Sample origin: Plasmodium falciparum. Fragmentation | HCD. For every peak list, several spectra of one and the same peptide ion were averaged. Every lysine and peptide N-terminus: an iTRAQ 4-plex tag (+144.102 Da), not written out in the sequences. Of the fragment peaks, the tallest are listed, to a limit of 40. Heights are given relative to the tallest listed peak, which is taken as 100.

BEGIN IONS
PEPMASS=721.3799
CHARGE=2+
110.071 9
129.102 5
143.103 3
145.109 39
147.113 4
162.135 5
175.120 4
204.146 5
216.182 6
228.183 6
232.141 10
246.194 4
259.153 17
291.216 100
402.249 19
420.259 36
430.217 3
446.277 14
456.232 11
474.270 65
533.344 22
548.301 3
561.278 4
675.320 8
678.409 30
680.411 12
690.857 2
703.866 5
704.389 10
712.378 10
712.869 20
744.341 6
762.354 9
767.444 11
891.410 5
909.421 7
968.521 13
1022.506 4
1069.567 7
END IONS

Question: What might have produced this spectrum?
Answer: {"NNTSNSFLEK": "almost certain"}

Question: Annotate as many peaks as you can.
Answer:
- 145.109: cleaved tag
- 259.153: b1
- 291.216: y1
- 402.249: y2-H2O
- 420.259: y2
- 456.232: b3-H2O
- 533.344: y3
- 561.278: b4
- 675.320: b5
- 680.411: y4
- 712.378: precursor-H2O++
- 712.869: precursor-NH3++
- 744.341: b6-H2O
- 762.354: b6
- 767.444: y5
- 891.410: b7-H2O
- 909.421: b7
- 968.521: y7
- 1022.506: b8
- 1069.567: y8